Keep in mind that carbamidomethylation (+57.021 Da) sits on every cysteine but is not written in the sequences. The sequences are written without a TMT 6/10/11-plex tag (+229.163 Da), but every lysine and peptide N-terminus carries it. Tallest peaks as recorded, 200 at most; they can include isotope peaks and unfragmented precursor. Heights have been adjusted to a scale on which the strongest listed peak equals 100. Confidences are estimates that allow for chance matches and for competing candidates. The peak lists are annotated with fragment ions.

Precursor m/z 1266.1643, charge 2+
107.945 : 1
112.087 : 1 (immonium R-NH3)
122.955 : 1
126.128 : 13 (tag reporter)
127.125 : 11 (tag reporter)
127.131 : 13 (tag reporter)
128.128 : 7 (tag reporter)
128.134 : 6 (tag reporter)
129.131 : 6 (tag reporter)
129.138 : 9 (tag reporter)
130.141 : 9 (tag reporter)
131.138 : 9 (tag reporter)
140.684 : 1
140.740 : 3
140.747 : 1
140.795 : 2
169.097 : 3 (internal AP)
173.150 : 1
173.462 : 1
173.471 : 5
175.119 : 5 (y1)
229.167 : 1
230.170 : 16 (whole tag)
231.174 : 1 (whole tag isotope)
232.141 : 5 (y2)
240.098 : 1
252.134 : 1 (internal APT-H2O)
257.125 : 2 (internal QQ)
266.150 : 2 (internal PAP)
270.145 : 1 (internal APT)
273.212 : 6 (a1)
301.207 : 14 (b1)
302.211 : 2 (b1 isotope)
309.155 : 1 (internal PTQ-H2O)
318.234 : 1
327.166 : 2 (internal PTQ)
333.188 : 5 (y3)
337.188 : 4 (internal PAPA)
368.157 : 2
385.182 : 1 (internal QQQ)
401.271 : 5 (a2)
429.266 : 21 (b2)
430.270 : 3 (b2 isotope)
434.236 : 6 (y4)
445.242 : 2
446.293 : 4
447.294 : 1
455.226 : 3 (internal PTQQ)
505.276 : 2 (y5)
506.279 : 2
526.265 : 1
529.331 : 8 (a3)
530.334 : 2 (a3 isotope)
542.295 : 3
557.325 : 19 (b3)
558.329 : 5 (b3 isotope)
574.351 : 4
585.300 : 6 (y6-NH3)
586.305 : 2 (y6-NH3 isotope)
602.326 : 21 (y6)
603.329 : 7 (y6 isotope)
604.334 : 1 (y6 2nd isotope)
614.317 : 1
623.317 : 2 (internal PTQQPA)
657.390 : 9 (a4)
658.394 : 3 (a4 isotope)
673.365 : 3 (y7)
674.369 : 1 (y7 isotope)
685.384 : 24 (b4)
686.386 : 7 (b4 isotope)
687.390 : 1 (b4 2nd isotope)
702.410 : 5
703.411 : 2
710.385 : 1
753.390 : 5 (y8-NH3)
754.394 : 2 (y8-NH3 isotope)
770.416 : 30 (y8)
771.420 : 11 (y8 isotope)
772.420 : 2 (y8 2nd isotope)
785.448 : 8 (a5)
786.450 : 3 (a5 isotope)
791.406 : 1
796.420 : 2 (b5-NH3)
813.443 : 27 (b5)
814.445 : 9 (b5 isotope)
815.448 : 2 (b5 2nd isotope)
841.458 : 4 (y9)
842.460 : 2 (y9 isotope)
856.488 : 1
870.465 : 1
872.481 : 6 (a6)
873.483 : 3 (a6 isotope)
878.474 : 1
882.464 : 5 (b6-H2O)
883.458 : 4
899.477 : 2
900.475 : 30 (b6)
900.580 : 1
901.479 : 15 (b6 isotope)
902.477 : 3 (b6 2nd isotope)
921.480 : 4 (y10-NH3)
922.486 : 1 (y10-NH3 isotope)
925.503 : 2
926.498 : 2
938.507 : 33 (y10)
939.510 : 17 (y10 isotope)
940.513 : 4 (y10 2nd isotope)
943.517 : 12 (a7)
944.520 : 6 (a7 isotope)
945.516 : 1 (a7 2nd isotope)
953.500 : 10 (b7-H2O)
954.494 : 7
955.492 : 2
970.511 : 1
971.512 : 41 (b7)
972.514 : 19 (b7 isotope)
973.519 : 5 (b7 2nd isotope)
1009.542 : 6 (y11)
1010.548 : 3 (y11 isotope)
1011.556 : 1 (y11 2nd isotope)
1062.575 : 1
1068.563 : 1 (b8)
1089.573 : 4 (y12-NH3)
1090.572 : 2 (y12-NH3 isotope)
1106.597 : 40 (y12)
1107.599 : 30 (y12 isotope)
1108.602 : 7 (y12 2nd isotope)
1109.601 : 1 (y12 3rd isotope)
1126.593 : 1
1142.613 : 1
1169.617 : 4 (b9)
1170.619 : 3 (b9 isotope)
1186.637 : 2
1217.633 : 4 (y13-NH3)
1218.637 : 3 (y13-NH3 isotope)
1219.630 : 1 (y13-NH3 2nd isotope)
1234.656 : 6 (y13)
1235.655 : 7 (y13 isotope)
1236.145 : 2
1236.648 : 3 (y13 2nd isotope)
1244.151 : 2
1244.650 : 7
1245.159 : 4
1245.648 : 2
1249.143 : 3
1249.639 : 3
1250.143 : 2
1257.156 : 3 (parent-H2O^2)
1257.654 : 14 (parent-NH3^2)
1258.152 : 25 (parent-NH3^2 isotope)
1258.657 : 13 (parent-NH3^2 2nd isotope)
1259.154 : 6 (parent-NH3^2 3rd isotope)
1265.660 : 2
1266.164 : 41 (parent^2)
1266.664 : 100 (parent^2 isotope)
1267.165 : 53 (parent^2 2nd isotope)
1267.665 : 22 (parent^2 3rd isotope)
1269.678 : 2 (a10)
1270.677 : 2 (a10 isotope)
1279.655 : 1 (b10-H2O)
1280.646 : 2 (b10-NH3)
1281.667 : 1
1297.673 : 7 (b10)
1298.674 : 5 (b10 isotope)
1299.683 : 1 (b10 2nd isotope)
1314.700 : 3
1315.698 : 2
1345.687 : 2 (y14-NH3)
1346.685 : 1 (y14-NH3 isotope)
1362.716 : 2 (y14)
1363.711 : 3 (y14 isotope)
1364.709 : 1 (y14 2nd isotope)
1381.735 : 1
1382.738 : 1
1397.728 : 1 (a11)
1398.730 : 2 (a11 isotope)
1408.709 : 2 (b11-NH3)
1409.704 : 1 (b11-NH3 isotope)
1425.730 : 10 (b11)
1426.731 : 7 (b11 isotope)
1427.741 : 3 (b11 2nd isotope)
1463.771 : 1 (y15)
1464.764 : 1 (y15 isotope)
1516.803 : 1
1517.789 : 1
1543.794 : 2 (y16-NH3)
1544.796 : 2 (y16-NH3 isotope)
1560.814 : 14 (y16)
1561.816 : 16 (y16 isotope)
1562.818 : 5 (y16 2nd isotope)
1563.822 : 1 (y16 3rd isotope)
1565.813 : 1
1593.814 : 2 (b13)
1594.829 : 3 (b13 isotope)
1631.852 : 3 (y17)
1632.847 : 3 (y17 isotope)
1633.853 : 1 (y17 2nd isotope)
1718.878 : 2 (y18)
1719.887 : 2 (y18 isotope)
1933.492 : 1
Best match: AQQQQSAPTQQPAPAPAPATTGR, firm
PTMs: only the fixed ones; Elemental formula: C104[13C]4H176N33[15N]O36; Calculated mass: 2530.3091 Da; Precursor mass error: +2.0 ppm; Bond coverage: 22 of 22; Protein: SANT SWI3, ADA2, N-coR and TFIIIB'' DNA-binding domain-containing protein (CTHT_0072500, G0SFX6); Position in protein: 164-186; Protein's organism: Chaetomium thermophilum; Observed mass: 2530.314 Da

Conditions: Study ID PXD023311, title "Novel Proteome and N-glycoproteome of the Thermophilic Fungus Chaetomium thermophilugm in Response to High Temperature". The sample is from Thermochaetoides thermophila. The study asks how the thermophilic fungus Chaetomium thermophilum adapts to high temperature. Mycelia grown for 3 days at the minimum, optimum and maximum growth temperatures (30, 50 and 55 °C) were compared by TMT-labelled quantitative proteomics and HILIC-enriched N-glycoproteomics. Sample details: strain: CGMCC 3.17990; material: mycelium; medium: CCM medium; time: 3 days growth; temperature: 30, 50 and 55 °C mixed in one TMT set; fraction: 4. The proteins underwent trypsin digestion. Precursors were fragmented using HCD; instrument: Q Exactive Plus.